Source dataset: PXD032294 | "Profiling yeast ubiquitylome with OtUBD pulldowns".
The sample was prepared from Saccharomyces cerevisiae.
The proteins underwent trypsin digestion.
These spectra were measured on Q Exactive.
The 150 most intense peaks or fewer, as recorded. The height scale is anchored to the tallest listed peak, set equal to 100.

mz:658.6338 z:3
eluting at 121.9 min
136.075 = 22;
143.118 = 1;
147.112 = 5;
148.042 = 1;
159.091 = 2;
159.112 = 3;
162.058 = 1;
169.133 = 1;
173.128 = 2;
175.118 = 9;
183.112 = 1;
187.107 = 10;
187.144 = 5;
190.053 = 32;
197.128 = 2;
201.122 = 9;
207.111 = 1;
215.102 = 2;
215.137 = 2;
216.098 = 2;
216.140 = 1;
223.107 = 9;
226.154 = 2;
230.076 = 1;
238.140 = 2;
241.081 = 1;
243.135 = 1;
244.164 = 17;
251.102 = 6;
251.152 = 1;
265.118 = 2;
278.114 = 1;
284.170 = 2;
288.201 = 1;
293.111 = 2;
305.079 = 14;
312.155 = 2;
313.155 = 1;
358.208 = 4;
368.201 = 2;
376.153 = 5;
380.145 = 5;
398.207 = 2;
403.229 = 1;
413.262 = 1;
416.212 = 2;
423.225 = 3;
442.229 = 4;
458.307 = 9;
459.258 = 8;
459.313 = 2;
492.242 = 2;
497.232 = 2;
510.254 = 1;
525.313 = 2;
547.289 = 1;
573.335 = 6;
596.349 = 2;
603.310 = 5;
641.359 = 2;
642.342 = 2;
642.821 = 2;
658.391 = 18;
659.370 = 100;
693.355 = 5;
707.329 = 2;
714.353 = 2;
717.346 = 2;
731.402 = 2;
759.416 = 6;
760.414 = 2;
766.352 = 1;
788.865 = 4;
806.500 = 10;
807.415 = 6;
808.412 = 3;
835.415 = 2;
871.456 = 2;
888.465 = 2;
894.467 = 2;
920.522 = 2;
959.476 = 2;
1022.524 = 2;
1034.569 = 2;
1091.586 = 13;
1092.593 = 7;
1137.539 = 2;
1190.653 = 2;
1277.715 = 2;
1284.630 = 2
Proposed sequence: [+42.0106]-M[+15.9949]DVGSC[+45.9877]SVGNNPLAQLHK
Chance of being right: 0.99
Alternatives: n/a
PTMs: acetylation on the N-terminus, oxidation on M1 and methylthio (MMTS) blocking on C6
Molecular formula: C80H132N24O28S3
Monoisotopic mass: 1972.8805 Da
Precursor mass error: -0.5 ppm
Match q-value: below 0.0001
Protein: Peroxisomal targeting signal receptor (PEX5, P35056)
Taxon: Saccharomyces cerevisiae
Peak assignments:
147.112,y(1)
162.058,a(1)
190.053,b(1)
241.081,b(2)-CH4SO
284.170,y(2)
305.079,b(2)
376.153,a(3)
525.313,y(4)
596.349,y(5)
835.415,y(16) 2+
920.522,y(8)
1034.569,y(9)
1091.586,y(10)
1092.593,y(10) M+1
1190.653,y(11)
Probably co-isolated: GTYKPPIDSVYEFDQYKEAIDR/4 at m/z 659.32, with y(1) 175.118, y(3) 403.229, b(5) 547.289, y(5) 603.310, y(6) 731.402, y(7) 894.467, b(9) 959.476, y(8) 1022.524